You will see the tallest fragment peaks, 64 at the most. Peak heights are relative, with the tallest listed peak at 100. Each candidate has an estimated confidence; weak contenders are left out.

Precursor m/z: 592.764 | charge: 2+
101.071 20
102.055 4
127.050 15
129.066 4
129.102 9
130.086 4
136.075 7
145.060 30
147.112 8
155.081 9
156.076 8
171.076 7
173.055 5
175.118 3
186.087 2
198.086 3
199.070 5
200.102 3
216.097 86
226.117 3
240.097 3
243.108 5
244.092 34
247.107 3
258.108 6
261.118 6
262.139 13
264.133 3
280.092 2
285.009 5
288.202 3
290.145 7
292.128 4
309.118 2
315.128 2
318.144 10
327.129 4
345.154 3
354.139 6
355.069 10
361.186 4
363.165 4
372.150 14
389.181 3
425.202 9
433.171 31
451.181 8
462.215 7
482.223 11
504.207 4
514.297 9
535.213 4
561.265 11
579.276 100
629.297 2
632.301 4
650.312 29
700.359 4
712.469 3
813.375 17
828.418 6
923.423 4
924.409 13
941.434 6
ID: (+57.02)-DAQYAPGYDK
How sure: leaning
Lower-ranked matches: D(+57.02)AQYAPGYDK - doubtful
Source protein: Complement factor B (CFB, P00751)
Position in protein: 659-668
Species: Homo sapiens
Measured neutral mass: 1183.513 Da
Assigned peaks, taking the likeliest candidate:
mz,ion
579.276,y5
216.097,a2
244.092,b2
433.171,int. PGYD
145.060,a1
650.312,y6
101.071,immonium Q
813.375,y7
372.150,b3
924.409,y8-NH3
262.139,y2
482.223,y4
561.265,y5-H2O
318.144,int. PGY
155.081,int. PG
425.202,y3
129.102,y1-H2O
147.112,y1
136.075,immonium Y
462.215,y8-H2O^2
354.139,b3-H2O
941.434,y8
173.055,b1
363.165,int. AQY
130.086,y1-NH3
535.213,b4
923.423,y8-H2O
632.301,y6-H2O
292.128,int. QY
226.117,int. APG
264.133,int. QY-CO
200.102,int. AQ
389.181,int. YAPG

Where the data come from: Sample: Homo sapiens. Recorded for this sample: material: brain tumor tissue lysate; treatment: immunoprecipitation with anti-ANXA2 antibody; extract: ANXA2 immunoprecipitate, SDS-PAGE separated. Enzyme: trypsin. Fragmentation was carried out by HCD, with Q Exactive as the instrument.